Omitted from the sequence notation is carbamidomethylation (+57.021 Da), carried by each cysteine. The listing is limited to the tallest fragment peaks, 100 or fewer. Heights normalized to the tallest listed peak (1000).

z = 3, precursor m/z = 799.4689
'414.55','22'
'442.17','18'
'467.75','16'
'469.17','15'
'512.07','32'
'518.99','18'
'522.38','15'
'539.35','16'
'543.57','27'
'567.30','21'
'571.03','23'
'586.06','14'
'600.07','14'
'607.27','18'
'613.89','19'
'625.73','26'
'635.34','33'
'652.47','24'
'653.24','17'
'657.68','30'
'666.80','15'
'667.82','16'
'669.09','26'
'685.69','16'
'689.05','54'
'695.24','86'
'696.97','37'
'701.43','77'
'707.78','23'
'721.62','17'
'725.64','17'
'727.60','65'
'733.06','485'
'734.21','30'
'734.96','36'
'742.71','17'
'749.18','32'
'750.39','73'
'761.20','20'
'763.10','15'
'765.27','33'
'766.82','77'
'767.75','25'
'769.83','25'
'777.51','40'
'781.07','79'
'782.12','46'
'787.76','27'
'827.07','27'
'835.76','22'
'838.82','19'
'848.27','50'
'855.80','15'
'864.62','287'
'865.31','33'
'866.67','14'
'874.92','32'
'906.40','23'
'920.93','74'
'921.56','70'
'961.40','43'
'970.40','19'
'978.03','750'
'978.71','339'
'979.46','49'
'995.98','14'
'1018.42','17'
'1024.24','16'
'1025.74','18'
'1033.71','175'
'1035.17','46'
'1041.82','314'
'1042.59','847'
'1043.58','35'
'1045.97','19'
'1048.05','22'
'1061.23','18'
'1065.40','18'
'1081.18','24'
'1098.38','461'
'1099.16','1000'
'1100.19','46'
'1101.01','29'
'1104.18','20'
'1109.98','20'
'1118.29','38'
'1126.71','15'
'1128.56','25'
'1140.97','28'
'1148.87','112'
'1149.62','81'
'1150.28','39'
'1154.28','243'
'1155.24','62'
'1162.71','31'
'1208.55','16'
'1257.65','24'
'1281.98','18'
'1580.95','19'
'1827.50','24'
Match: VTIQNLEVVMVDVEKNVILIK
Conf.: secure, 99%
Runners-up: none
Modified residues: none; Formula: C108H190N26O32S; Intensity explained: 41%; Bonds covered: 8 of 20; From protein: Large ribosomal subunit protein uL3 (rplC, A0A2T5IPA3); Position in protein: 170-190; Order taken from the database: N5-L6, E7-V8, V9-M10, V11-N16, V17-K21
Interpreted peaks:
635.34,y11²⁺
695.24,y18³⁺
733.06,y19³⁺
750.39,y13²⁺
864.62,y15²⁺
906.40,b16²⁺
978.03,y17²⁺
1042.59,y18²⁺
1098.38,y19²⁺
1148.87,y20²⁺

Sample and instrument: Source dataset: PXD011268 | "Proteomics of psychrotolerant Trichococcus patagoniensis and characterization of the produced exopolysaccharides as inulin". Material from Trichococcus patagoniensis was analysed. The sample: strain: DSM 18806T; material: cells; treatment: growth at 30 °C; extract: French press lysate, in-gel tryptic digest; fraction: gel slice c. The protein sample was treated with trypsin for digestion. Precursors were fragmented using CID; instrument: LTQ Orbitrap. MS2 resolution: low (0.5 m/z tolerance).